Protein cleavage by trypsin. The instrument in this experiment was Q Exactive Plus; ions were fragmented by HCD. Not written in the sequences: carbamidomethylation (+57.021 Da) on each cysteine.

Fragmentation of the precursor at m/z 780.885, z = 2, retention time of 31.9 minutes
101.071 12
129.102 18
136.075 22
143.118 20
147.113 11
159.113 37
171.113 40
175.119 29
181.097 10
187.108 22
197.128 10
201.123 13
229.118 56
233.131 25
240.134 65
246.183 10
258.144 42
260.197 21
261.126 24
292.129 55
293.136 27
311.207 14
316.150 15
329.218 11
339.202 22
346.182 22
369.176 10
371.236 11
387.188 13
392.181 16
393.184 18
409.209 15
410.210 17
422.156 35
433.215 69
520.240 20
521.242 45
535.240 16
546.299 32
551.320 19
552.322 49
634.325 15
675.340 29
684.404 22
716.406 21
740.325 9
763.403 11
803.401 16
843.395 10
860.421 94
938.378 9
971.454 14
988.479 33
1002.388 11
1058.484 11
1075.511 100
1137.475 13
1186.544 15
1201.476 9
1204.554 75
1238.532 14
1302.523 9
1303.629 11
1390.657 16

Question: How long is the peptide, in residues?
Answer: It contains 15 residues.

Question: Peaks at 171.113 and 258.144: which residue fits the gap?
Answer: Here the gap is 87.031, a match for serine (S) with its residue mass of 87.032.

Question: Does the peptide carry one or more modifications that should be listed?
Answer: None to report.

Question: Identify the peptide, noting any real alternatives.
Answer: {"VASVESQGQEISGNR": "very strong, 99%"}

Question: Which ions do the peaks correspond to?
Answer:
- 101.071: imm Q
- 143.118: a2
- 159.113: SV-CO internal
- 171.113: b2
- 175.119: y1
- 187.108: SV internal
- 201.123: IS internal
- 229.118: VE internal
- 240.134: b3-H2O
- 258.144: b3
- 316.150: SVE internal
- 339.202: b4-H2O
- 346.182: y3
- 387.188: ASVE internal
- 433.215: y4
- 546.299: y5
- 675.340: y6
- 803.401: y7
- 843.395: y8-NH3
- 860.421: y8
- 971.454: y9-NH3
- 988.479: y9
- 1058.484: y10-NH3
- 1075.511: y10
- 1186.544: y11-H2O
- 1204.554: y11
- 1303.629: y12
- 1390.657: y13

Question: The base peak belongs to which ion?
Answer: The peak at m/z 1075.511 belongs to y10, i.e. the last 10 residues (SQGQEISGNR), charge 1+.

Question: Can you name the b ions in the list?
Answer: b2 and b3.

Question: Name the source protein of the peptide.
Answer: Myomegalin (PDE4DIP, Q5VU43), residues 841 to 855.

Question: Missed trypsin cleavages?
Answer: No site was missed.